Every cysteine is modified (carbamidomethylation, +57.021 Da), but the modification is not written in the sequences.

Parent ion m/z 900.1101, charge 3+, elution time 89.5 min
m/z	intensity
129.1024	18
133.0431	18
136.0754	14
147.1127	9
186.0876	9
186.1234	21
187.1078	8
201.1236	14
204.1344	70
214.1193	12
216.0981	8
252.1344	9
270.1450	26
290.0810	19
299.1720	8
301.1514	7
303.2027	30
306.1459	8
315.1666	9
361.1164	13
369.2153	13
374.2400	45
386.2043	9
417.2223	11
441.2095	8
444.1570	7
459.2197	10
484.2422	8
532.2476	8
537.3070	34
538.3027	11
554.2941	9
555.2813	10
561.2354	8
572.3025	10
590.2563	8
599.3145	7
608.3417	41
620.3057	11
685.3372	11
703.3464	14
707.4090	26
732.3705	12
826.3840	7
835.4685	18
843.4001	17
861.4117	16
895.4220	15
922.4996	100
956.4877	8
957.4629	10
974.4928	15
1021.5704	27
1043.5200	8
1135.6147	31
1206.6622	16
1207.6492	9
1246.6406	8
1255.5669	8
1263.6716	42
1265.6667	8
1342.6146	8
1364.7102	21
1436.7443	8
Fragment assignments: y(1) at 147.1127, y(2) at 204.1344, y(3) at 303.2027, y(4) at 374.2400, y(5) at 537.3070, y(6) at 608.3417, y(7) at 707.4090, y(8) at 835.4685, y(9) at 922.4996, y(10) at 1021.5704, y(11) at 1135.6147, y(12) at 1206.6622, y(13) at 1263.6716, y(14) at 1364.7102, b(2) at 201.1236, b(6) at 572.3025, b(7) at 703.3464, b(9) at 861.4117, b(10) at 974.4928, y(1)-18 at 129.1024, y(2)-18 at 186.1234, y(2)-17 at 187.1078, y(13)-17 at 1246.6406, b(3)-18 at 270.1450, b(4)-18 at 369.2153, b(5)-17 at 484.2422, b(6)-18 at 554.2941, b(6)-17 at 555.2813, b(7)-18 at 685.3372, b(9)-18 at 843.4001, b(10)-18 at 956.4877, b(10)-17 at 957.4629, internal NA at 186.0876, internal VN at 214.1193, internal SQ at 216.0981, internal CE at 290.0810, internal QVA at 299.1720, internal SVN at 301.1514, internal AYA at 306.1459, internal VSQ at 315.1666, internal CEA at 361.1164, internal SQVA at 386.2043, imm C(cam) at 133.0431, imm Y at 136.0754
Sequence: ISSVNAMSALCEATGANVSQVAYAVGK
ID confidence: secure, 99%
Other candidates: none in contention
Molecular formula: C113H188N32O40S2; Precursor mass error: -0.6 ppm; Cleavages seen: 19 of 26; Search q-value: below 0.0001; Neutral mass: 2697.308 Da

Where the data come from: Species: Solanum lycopersicum. Sample conditions: strain: Micro-Tom; material: stamens from 10 mm floral buds. Protease: trypsin. The mass spectrometer used for acquisition was Q Exactive.